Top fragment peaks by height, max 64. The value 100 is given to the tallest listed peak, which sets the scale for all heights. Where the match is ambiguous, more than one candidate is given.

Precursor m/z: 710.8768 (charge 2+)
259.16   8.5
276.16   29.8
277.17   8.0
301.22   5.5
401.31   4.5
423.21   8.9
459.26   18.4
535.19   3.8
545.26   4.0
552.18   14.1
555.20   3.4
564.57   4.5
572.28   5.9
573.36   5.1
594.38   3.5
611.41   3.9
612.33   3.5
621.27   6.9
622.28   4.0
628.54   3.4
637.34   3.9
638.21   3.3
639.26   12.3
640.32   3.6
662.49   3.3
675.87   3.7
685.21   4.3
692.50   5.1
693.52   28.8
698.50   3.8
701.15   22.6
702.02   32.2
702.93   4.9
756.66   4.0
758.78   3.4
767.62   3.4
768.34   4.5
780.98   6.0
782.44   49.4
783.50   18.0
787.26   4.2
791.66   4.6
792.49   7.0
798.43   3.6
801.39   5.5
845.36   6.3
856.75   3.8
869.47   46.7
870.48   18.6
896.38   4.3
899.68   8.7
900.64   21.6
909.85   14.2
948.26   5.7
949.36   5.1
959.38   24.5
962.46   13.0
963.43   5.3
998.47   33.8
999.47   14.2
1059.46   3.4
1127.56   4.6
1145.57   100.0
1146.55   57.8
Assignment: FQFESPLISAGPK
Confidence: confident
Molecular formula: C67H101N15O19
Calculated mass: 1419.7398 Da
Mass error: -0.5 ppm
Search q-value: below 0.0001
Measured neutral mass: 1419.739 Da
Residues whose order the peaks leave open: P6-L7, S9-A10, G11-K13
Assignments:
b2-NH3 259.16
b2 276.16
y3 301.22
b3 423.21
y5 459.26
b4-NH3 535.19
b4 552.18
y6-NH3 555.20
y6 572.28
b5-H2O 621.27
y12^2 637.34
b5 639.26
b5 M+1 640.32
precursor-H2O^2 702.02
y8 782.44
y8 M+1 783.50
y9 869.47
y9 M+1 870.48
b8 962.46
b8 M+1 963.43
y10 998.47
y10 M+1 999.47
y11-H2O 1127.56
y11 1145.57
y11 M+1 1146.55

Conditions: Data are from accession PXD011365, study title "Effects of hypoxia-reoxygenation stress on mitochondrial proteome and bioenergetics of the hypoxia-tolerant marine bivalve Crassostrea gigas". Organism(s): Magallana gigas. Sample conditions: material: gill mitochondria; extract: phosphoprotein-enriched mitochondrial proteins. The digesting enzyme was trypsin. Fragment m/z values are accurate only to about 0.5.